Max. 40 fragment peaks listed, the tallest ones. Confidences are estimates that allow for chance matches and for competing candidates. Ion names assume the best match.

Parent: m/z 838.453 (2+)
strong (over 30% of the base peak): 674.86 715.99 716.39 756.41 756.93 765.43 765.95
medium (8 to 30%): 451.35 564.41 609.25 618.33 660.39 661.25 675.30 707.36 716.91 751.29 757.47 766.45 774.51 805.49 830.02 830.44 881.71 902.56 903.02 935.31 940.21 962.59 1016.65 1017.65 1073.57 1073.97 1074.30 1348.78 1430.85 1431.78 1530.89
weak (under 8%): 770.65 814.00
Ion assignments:
ion	m/z
a3+	618.33
y5+	660.39
b4-H2O+ or y6-NH3+	756.41
b4+	774.51
p-NH3++	830.44
y7+	902.56
b6+	1016.65
b6+ iso1	1017.65
b9+	1430.85
b9+ iso1	1431.78
Suggested sequence: (+304.21)-LDLQEINNWVQ
ID confidence: 60%
Measured neutral mass: 1674.891 Da

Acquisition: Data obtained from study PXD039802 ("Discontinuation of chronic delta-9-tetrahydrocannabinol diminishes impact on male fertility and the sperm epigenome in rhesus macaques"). Species: Macaca mulatta. Recorded for this sample: run type: fraction series; material: seminal fluid; mixed conditions: pre-THC, moderate THC, heavy THC and post-discontinuation samples plus pooled reference. Enzyme used for proteolysis: trypsin. Mass spectrometer: Orbitrap Fusion. Fragments were measured at unit resolution, so match them within 0.5 m/z.